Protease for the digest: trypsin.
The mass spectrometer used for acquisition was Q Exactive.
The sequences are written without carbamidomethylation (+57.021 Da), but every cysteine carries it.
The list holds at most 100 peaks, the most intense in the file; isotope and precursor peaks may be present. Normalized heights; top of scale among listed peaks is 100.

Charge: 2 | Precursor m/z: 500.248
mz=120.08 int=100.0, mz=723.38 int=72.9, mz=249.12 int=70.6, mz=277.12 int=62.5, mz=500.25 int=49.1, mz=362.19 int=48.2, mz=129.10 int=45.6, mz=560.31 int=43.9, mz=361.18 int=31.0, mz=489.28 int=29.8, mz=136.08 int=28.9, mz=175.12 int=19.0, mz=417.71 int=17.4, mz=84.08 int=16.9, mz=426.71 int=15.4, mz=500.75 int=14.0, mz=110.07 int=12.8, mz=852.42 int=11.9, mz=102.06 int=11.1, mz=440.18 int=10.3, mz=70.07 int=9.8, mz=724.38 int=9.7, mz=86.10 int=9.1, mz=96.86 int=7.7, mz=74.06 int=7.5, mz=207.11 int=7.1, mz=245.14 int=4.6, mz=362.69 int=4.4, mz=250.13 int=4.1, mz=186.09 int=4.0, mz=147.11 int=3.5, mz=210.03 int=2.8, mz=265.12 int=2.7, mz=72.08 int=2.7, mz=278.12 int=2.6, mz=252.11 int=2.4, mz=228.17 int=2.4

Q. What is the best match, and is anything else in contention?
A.
* FEYAKGER: high, 99%

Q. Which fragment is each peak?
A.
mz,ion
84.08,imm(K-NH3)
102.06,imm(E)
120.08,imm(F)
136.08,imm(Y)
175.12,y1
245.14,y4++
249.12,a2
250.13,a2 isotope
277.12,b2
278.12,b2 isotope
361.18,y3
362.19,y6++
362.69,y6++ isotope
417.71,y7-H2O++
426.71,y7++
440.18,b3
489.28,y4
500.25,parent++
500.75,parent++ isotope
560.31,y5
723.38,y6
724.38,y6 isotope
852.42,y7

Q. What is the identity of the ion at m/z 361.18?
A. The ion at m/z 361.18 is y3, corresponding to the last 3 residues (GER), charge 1+.

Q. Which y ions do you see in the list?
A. y1, y3, y4, y5, y6 and y7.